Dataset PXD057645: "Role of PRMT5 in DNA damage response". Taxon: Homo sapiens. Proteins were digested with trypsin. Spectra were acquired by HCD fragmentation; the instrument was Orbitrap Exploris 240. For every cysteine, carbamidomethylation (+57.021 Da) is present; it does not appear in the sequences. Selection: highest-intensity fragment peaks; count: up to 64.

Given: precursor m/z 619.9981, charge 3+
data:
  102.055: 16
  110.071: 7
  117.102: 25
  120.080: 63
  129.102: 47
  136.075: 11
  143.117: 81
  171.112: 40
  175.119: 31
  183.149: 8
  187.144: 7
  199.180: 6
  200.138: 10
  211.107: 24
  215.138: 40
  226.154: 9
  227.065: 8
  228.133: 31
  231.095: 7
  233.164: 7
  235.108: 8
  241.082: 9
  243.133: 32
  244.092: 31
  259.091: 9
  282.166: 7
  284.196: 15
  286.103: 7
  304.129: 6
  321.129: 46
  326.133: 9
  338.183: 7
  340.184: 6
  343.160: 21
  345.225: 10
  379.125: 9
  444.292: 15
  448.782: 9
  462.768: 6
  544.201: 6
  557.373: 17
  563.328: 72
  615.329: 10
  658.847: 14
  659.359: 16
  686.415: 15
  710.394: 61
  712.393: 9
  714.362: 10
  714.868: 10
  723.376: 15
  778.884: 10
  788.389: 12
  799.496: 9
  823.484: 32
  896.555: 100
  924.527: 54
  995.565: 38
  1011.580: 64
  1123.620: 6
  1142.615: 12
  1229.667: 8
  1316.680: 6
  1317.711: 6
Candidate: GLLEESSFATLFPKYR
Certainty: 99%
Modified residues: none
Molecular formula: C87H132N20O25
Theoretical neutral mass: 1856.9672 Da
Error: +2.8 ppm
Explained intensity: 55%
Cleavages seen: 13 of 15
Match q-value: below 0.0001
Organism: Homo sapiens
Neutral mass: 1856.972 Da
Residues the ladder does not order: G1-L2, P13-K14
Identified fragments:
| m/z | ion |
|---|---|
| 175.119 | y1 +R |
| 338.183 | y2 +Y |
| 563.328 | y4 +PK |
| 282.166 | y4++ |
| 710.394 | y5 +F |
| 823.484 | y6 +L |
| 924.527 | y7 +T |
| 462.768 | y7++ |
| 995.565 | y8 +A |
| 1142.615 | y9 +F |
| 1229.667 | y10 +S |
| 615.329 | y10++ |
| 1316.680 | y11 +S |
| 658.847 | y11++ |
| 723.376 | y12++ +E |
| 171.112 | b2 +GL |
| 284.196 | b3 +L |
| 714.362 | y12-H2O++ |
| 714.868 | y12-NH3++ |
| 778.884 | y13-H2O++ |
| 143.117 | a2 |
| 187.144 | internal TL-CO |
| 215.138 | internal TL |
| 226.154 | internal PK |
| 231.095 | internal EE-CO |
| 235.108 | internal SF |
| 241.082 | internal EE-H2O |
| 243.133 | internal LE |
| 259.091 | internal EE |
| 102.055 | imm E |
| 120.080 | imm F |
| 136.075 | imm Y |